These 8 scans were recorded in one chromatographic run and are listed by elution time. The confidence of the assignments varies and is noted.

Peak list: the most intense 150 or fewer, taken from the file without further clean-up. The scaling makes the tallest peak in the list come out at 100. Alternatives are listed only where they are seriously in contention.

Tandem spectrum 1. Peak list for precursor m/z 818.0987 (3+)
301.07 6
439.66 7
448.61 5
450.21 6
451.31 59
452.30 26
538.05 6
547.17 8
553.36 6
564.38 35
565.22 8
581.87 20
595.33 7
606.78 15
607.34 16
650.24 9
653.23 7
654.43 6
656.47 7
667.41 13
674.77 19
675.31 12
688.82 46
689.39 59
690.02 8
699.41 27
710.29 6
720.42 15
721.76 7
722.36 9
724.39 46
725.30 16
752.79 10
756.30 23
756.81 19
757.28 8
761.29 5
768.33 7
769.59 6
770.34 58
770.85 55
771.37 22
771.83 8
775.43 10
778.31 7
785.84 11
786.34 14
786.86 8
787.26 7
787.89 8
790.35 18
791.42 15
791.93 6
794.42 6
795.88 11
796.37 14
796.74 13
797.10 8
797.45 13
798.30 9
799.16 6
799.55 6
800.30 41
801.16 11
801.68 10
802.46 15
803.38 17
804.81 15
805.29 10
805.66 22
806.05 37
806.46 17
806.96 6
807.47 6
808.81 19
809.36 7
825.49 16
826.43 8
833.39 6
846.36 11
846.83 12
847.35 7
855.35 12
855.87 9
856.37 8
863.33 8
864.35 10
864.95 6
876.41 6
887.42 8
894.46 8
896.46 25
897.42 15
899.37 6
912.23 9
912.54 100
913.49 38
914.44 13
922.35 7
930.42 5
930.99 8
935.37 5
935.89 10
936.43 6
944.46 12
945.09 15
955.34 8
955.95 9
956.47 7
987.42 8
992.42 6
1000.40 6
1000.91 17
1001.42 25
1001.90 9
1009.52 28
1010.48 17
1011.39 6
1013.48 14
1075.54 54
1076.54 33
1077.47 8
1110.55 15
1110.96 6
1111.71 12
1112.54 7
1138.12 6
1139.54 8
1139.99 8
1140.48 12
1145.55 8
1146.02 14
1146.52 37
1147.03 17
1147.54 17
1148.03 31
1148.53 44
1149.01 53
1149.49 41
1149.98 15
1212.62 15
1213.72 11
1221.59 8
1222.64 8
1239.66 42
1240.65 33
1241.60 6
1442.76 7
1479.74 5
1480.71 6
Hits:
1. (tmtpro)-FTNTQITEHYSTC(cam)IK(tmtpro) via the M+1 peak 0.99
Matched intensity: 36%
Peaks accounted for:
ion	m/z
y(1)	451.31
b(2)	553.36
y(2)	564.38
y(2) 13C	565.22
y(7)^2	606.78
b(3) or y(14)^3	667.41
b(9)^2	688.82
y(9)^2	722.36
y(3)	724.39
y(3) 13C	725.30
b(4)	768.33
b(10)^2	770.34
y(10)^2	778.31
y(4)	825.49
y(4) 13C	826.43
b(12)^2	864.35
y(5)-H2O	894.46
b(5)	896.46
b(5) 13C	897.42
y(5)	912.54
y(5) 13C	913.49
b(13)^2	944.46
b(14)^2 or y(14)^2	1000.91
b(6)	1009.52
b(6) 13C	1010.48
y(6)	1075.54
y(6) 13C	1076.54
b(7)	1110.55
y(7)	1212.62
y(7) 13C	1213.72
b(8)-H2O	1221.59
b(8)	1239.66
b(8) 13C	1240.65
y(9)	1442.76

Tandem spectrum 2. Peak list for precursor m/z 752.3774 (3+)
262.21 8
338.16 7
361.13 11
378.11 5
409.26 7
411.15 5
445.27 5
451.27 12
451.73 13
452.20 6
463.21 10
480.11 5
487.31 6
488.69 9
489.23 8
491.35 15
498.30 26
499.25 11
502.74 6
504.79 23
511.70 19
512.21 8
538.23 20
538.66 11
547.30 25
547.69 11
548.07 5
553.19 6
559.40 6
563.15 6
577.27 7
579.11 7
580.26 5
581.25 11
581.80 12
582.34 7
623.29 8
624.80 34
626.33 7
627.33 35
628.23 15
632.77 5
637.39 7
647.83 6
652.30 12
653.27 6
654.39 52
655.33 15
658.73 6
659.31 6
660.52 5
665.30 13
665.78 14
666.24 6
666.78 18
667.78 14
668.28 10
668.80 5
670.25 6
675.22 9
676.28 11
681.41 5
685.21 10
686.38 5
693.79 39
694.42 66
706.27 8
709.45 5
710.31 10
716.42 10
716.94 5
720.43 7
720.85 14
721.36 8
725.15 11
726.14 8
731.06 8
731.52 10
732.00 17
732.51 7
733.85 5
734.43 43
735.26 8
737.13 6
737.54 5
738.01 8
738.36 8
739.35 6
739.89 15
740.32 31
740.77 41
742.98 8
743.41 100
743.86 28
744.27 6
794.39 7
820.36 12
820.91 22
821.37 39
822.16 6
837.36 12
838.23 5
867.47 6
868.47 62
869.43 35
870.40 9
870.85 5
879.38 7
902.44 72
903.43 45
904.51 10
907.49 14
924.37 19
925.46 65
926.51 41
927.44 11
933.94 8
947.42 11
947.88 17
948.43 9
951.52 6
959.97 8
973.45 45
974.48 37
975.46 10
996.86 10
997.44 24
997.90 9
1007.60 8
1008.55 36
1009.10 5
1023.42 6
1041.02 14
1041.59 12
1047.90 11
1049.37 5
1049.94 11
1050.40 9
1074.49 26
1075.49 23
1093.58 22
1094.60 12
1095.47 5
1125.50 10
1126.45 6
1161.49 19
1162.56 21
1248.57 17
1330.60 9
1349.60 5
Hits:
1. (tmtpro)-WYVDGPASTAFQEHVSR via the M+1 peak 0.98
Matched intensity: 34%
Peaks accounted for:
ion	m/z
y(2)	262.21
y(3)	361.13
y(8)^2	487.31
b(1)	491.35
y(4)	498.30
y(4) 13C	499.25
y(10)^2	581.25
a(2)	626.33
y(5)	627.33
y(5) 13C	628.23
b(2)	654.39
b(2) 13C	655.33
y(12)^2	665.78
y(13)^2	693.79
y(6)-NH3	738.36
b(4)	868.47
b(4) 13C	869.43
y(7)	902.44
y(7) 13C	903.43
b(5)-H2O	907.49
b(5)	925.46
b(5) 13C	926.51
b(14)^2	947.42
y(8)	973.45
y(9)	1074.49
b(7)	1093.58
b(7) 13C	1094.60
y(10)	1161.49
b(8)-H2O	1162.56

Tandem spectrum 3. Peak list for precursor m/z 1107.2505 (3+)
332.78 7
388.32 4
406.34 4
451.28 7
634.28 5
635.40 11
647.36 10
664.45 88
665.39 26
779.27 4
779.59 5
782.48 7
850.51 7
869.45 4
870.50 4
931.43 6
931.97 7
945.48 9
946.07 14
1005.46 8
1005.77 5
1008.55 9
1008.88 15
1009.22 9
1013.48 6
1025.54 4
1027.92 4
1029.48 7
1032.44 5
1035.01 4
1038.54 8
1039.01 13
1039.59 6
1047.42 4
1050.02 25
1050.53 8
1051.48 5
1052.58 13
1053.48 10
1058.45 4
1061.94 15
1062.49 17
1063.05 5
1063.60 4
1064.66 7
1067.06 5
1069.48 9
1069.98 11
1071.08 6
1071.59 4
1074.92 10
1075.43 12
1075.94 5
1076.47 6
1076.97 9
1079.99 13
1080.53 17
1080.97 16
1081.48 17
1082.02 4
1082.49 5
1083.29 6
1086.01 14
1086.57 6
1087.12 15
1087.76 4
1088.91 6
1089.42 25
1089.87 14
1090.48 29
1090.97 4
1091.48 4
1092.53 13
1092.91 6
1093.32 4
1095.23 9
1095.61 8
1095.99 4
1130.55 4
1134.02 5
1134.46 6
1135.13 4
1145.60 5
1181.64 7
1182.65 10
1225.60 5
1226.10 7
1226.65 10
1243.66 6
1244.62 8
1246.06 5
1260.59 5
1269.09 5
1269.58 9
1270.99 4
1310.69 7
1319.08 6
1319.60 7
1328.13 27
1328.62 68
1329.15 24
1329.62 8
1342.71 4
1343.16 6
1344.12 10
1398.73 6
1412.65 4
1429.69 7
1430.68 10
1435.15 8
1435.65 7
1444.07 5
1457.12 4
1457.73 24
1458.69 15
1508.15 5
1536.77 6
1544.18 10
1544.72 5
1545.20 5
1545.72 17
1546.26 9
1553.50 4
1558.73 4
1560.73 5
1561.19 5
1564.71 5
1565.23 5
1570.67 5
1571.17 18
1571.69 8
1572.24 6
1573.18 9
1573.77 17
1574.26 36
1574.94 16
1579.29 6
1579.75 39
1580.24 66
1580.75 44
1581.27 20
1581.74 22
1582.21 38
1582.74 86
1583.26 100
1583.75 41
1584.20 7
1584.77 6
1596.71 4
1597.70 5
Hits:
1. (tmtpro)-TTQFSC(cam)TLGEK(tmtpro)FEETTADGRK(tmtpro) via the M+1 peak 0.99
Matched intensity: 21%
Peaks accounted for:
ion	m/z
b(1)	406.34
y(1)	451.28
b(3)	635.40
y(3)	664.45
y(3) 13C	665.39
y(4)	779.59
b(4)	782.48
y(5)	850.51
b(5)	869.45
y(11)^2	945.48
b(6)	1029.48
y(13)^2	1039.01
y(7)	1052.58
y(7) 13C	1053.48
b(13)^2	1069.98
y(14)^2	1095.23
b(7)	1130.55
y(8)	1181.64
b(8)	1243.66
y(17)^2	1269.58
y(9)	1310.69
b(18)^2	1328.62
y(18)^2	1342.71
b(10)	1429.69
b(20)^2	1435.15
y(10)	1457.73
y(10) 13C	1458.69

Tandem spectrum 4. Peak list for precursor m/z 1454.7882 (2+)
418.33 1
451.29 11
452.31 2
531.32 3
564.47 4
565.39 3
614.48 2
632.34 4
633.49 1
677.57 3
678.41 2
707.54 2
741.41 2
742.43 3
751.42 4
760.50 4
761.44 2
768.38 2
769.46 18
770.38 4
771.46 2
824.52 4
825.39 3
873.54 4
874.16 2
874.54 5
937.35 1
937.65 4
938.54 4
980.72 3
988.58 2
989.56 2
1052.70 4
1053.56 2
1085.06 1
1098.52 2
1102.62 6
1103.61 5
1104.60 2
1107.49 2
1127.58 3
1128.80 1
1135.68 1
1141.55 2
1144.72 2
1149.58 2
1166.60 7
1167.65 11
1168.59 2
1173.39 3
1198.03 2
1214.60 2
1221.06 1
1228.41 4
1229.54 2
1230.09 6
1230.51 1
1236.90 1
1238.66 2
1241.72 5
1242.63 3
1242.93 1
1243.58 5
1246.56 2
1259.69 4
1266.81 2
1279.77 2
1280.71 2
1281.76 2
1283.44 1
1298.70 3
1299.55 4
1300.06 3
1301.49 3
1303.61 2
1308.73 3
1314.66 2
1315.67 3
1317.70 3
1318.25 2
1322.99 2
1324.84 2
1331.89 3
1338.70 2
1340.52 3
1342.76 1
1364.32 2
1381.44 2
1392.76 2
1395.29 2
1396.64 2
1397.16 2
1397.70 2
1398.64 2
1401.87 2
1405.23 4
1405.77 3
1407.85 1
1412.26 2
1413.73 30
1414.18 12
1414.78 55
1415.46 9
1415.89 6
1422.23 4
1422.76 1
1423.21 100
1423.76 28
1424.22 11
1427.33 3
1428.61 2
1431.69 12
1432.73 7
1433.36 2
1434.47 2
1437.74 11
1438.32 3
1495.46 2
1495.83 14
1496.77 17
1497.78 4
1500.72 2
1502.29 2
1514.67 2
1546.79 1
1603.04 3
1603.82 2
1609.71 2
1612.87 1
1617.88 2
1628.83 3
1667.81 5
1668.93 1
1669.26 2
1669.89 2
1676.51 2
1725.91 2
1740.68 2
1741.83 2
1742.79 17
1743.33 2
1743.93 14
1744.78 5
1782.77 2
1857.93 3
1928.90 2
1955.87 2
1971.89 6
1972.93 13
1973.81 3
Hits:
1. (tmtpro)-IITHPNFNGN(deam)TLDNDIM(ox)LIK(tmtpro) 0.95
Matched intensity: 27%
Peaks accounted for:
ion	m/z
y(1)	451.29
y(1) 13C	452.31
b(2)	531.32
y(2)	564.47
b(3)	632.34
b(3) 13C	633.49
y(3)	677.57
y(3) 13C	678.41
b(4)-H2O	751.42
b(4)	769.46
b(4) 13C	770.38
y(4)	824.52
y(5)	937.65
y(6)	1052.70
y(6) 13C	1053.56
b(7)	1127.58
y(7)-NH3	1149.58
y(7)	1166.60
b(8)	1241.72
b(8) 13C	1242.63
b(9)	1298.70
b(10)-NH3	1396.64
b(10)	1413.73
y(10)	1495.83
b(11)-H2O	1496.77
y(12)	1667.81
y(12) 13C	1668.93
b(13)-NH3	1725.91
b(13)	1742.79
y(14)	1928.90
b(15)	1971.89

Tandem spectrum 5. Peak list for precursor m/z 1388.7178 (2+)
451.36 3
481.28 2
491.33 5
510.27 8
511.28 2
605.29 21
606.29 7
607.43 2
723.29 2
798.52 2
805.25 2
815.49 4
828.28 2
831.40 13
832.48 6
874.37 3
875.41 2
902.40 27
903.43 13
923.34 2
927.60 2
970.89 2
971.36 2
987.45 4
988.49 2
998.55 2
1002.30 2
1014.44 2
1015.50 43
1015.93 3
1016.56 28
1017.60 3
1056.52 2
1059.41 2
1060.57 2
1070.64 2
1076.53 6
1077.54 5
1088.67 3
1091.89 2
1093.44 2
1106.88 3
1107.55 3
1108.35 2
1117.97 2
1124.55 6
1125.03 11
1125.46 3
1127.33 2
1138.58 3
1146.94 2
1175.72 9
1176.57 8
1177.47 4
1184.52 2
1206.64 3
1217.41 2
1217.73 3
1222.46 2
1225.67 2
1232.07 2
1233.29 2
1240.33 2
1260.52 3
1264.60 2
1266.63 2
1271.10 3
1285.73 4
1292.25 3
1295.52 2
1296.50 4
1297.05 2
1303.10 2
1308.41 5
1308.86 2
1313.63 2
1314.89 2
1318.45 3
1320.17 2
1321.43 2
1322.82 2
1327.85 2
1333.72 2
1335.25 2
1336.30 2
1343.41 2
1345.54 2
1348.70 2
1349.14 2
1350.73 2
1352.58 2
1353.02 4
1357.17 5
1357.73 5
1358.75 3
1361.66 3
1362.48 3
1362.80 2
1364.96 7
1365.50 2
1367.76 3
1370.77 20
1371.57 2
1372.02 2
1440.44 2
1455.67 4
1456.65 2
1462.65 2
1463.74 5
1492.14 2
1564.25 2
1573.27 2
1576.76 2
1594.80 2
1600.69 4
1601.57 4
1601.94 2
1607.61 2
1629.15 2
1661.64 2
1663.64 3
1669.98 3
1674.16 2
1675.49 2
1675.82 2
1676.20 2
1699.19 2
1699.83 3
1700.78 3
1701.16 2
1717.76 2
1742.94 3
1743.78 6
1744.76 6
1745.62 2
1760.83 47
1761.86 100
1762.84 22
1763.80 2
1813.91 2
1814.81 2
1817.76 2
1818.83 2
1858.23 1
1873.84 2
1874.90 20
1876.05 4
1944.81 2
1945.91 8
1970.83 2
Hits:
1. (tmtpro)-WNPEALPSNTGEVNFQSGIIAAR via the M+1 peak 0.70
2. (tmtpro)-WNPEALPSNTGEVN(deam)FQSGIIAAR 0.15
3. (tmtpro)-WNPEALPSNTGEVNFQ(deam)SGIIAAR 0.15
Peaks accounted for, assuming the first:
ion	m/z
b(1)	491.33
b(2)	605.29
b(2) 13C	606.29
y(8)	815.49
b(4)	831.40
a(5)	874.37
b(5)	902.40
b(5) 13C	903.43
a(6)	987.45
b(6)	1015.50
y(10)	1076.53
y(10) 13C	1077.54
y(11)	1175.72
y(11) 13C	1176.57
a(9)	1285.73
b(9)	1313.63
y(13)	1361.66
b(12)	1600.69
b(12) 13C	1601.57
b(13)	1699.83
b(13) 13C	1700.78
y(17)-NH3	1743.78
y(17)-NH3 13C	1744.76
y(17)	1760.83
b(14)	1813.91
b(14) 13C	1814.81

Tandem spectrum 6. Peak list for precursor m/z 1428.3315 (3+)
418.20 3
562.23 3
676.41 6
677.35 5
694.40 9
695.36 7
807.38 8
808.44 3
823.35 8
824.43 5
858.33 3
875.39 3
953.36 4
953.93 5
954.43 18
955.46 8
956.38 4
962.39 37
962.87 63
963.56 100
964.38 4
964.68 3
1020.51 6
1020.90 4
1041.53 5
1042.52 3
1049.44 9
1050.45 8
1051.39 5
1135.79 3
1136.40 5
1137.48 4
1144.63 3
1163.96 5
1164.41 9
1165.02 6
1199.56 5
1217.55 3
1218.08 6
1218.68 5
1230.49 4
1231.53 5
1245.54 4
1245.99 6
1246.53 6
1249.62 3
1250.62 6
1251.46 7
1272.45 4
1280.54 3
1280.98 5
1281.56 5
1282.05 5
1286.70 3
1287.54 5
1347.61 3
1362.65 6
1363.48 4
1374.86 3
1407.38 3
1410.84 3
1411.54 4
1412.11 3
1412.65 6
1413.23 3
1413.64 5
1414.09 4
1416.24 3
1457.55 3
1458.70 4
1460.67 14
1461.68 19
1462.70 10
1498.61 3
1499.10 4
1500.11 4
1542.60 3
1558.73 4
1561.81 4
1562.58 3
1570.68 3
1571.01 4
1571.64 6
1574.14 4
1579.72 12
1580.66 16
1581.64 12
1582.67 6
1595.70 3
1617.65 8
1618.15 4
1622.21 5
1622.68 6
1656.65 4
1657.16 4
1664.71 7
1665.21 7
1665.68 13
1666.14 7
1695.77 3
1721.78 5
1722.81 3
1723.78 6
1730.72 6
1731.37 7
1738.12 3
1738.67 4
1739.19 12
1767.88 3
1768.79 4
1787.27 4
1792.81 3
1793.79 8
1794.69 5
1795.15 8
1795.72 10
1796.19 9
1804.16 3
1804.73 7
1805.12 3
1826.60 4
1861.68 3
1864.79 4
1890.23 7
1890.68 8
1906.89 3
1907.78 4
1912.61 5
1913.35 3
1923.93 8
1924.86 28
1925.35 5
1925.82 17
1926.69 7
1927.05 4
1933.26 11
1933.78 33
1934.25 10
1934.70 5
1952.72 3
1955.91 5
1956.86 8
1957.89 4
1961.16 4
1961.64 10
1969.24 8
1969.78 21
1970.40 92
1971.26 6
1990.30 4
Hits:
1. (tmtpro)-LSGNMFSTGSGNTYAYGVMDSGYRPN(deam)LSPEEAYDLGR via the M+1 peak 0.35
2. (tmtpro)-LSGNMFSTGSGNTYAYGVMDSGYRPNLSPEEAYDLGR via the M+2 peak 0.30
3. (tmtpro)-LSGNMFSTGSGN(deam)TYAYGVMDSGYRPNLSPEEAYDLGR via the M+1 peak 0.25
Peaks accounted for, assuming the first:
ion	m/z
b(1)	418.20
b(3)	562.23
b(4)	676.41
y(6)	694.40
b(5)	807.38
b(5) 13C	808.44
y(7)	823.35
y(7) 13C	824.43
b(6)	954.43
b(6) 13C	955.46
y(17)^2	962.87
y(18)^2	1020.51
b(7)	1041.53
b(7) 13C	1042.52
y(9)	1049.44
y(10)	1136.40
y(10) 13C	1137.48
y(21)^2	1164.41
b(9)	1199.56
y(11)-H2O	1231.53
y(22)^2	1245.54
y(11)	1249.62
b(10)	1286.70
y(12)-NH3	1347.61
y(24)^2	1362.65
y(13)	1461.68
y(13) 13C	1462.70
y(27)^2	1498.61
b(13)	1558.73
y(29)^2	1570.68
y(31)^2	1664.71
b(29)^2	1665.68
b(14)	1721.78
b(14) 13C	1722.81
b(15)	1792.81
y(17)-H2O	1906.89
y(17)-H2O 13C	1907.78
y(36)-H2O^2	1923.93
y(17)	1924.86
y(36)^2	1933.26
b(16)	1955.91
b(34)^2	1969.78

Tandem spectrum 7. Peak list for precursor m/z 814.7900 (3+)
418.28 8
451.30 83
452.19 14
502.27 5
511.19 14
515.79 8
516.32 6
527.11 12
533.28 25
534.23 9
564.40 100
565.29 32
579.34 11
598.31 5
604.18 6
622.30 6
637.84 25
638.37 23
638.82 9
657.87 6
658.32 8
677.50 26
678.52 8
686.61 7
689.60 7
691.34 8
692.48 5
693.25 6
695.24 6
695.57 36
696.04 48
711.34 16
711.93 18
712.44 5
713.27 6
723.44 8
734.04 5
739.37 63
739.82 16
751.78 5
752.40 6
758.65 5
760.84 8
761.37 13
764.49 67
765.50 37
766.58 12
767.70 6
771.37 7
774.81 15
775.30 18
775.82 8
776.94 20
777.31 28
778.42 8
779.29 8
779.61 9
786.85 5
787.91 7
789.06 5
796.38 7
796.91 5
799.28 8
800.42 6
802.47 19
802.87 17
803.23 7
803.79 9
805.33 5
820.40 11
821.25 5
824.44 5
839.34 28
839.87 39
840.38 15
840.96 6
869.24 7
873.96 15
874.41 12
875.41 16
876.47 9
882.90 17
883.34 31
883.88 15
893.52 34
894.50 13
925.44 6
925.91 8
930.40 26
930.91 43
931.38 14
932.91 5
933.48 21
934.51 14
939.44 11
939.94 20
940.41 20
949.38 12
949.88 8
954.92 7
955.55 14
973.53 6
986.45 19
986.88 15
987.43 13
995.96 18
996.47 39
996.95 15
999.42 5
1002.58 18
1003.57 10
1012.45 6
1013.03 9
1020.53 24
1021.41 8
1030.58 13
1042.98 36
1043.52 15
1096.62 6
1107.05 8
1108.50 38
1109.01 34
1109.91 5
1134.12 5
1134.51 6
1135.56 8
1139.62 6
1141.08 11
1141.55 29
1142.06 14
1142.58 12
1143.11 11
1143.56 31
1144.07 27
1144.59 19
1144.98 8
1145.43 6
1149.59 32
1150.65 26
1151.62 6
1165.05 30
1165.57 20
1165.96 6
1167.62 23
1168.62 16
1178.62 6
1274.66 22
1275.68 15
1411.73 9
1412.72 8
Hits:
1. (tmtpro)-IDASELSFPFHESILK(tmtpro) via the M+1 peak 0.99
Matched intensity: 38%
Peaks accounted for:
ion	m/z
b(1)	418.28
y(1)	451.30
y(1) 13C	452.19
y(6)^2	515.79
b(2)	533.28
b(2) 13C	534.23
y(2)	564.40
y(2) 13C	565.29
y(8)^2	637.84
y(3)	677.50
y(3) 13C	678.52
b(4)	691.34
y(9)^2	711.34
y(4)	764.49
y(4) 13C	765.50
b(11)^2	774.81
b(5)	820.40
b(5) 13C	821.25
b(12)^2	839.87
b(13)^2	883.34
y(5)	893.52
y(5) 13C	894.50
b(6)	933.48
b(6) 13C	934.51
b(14)^2	939.44
b(15)^2	996.47
y(15)^2	1013.03
b(7)	1020.53
b(7) 13C	1021.41
y(6)	1030.58
b(8)-H2O	1149.59
b(8)-H2O 13C	1150.65
b(8)	1167.62
b(8) 13C	1168.62
y(8)	1274.66
y(8) 13C	1275.68
b(10)	1411.73
b(10) 13C	1412.72

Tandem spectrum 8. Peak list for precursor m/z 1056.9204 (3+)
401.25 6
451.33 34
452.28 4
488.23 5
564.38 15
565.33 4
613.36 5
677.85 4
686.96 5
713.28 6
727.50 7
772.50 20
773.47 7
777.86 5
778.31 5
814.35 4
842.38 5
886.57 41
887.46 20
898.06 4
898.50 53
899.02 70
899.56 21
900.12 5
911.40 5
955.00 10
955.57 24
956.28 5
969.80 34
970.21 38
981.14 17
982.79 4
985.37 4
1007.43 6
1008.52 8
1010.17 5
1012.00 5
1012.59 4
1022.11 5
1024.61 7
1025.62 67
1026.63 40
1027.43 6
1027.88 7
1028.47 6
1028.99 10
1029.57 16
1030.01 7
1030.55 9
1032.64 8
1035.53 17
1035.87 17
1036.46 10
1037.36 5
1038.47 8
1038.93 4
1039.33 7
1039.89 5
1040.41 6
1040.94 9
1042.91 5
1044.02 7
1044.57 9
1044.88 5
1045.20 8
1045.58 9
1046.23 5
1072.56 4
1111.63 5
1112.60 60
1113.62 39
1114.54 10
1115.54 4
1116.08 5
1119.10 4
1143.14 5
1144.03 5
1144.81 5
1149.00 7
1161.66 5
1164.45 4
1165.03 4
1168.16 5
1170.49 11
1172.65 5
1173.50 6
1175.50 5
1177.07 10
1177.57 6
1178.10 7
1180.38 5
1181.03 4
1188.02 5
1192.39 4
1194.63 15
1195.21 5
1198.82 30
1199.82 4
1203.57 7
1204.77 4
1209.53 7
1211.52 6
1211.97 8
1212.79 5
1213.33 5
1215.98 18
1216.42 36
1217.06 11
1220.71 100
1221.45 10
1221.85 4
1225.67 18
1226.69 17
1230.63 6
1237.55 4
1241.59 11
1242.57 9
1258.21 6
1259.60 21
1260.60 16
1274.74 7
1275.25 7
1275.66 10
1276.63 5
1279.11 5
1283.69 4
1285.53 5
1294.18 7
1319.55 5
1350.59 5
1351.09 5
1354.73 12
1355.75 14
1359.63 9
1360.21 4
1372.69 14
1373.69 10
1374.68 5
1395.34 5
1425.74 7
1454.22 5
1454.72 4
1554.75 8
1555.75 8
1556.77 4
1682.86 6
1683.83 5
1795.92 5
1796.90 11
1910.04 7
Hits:
1. (tmtpro)-LQLLNPEIEAEQILM(ox)SPNSYIK(tmtpro) via the M+1 peak 0.70
2. (tmtpro)-LQLLN(deam)PEIEAEQILM(ox)SPNSYIK(tmtpro) 0.20
Peaks accounted for, assuming the first:
ion	m/z
y(1)	451.33
y(1) 13C	452.28
y(2)	564.38
y(2) 13C	565.33
y(3)	727.50
b(4)	772.50
b(4) 13C	773.47
b(5)	886.57
b(5) 13C	887.46
b(13)^2	898.50
b(14)^2	955.00
y(6)-NH3	1008.52
y(6)	1025.62
y(6) 13C	1026.63
y(15)^2 or b(15)^2	1028.99
y(7) or b(7)	1112.60
b(18)^2	1177.57
y(18)^2	1198.82
b(19)^2	1221.45
b(8)	1225.67
b(8) 13C	1226.69
y(8)-H2O	1241.59
y(8)	1259.60
y(8) 13C	1260.60
b(9)	1354.73
y(9)-NH3	1355.75
b(21)^2	1359.63
y(9)	1372.69
y(9) 13C	1373.69
b(10)	1425.74
b(11)	1554.75
b(11) 13C	1555.75
b(12)	1682.86
b(12) 13C	1683.83
y(13)-NH3	1796.90

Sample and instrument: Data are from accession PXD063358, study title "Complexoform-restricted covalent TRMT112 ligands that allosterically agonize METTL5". Sample species: Homo sapiens. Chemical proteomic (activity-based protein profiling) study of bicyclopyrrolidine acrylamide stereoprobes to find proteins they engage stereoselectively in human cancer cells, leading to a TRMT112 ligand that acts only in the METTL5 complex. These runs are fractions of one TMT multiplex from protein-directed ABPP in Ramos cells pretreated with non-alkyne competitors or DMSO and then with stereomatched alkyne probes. The sample: strain: Ramos; material: cells; extract: streptavidin enrichment of probe-labelled proteins (protein-directed ABPP); method: TMT multiplex, MS3, Orbitrap; multiplexed conditions: DMSO or competitors FWG-1A, FWG-1B, FWG-2A, FWG-2B (50 µM, 3 h) followed by alkyne probes FWG-3A, FWG-3B, FWG-4A, FWG-4B (10 µM, 1 h); fraction: 08. Protease for the digest: trypsin. MS/MS fragmentation: CID. Fragment masses are of low resolution, good to about 0.5 m/z.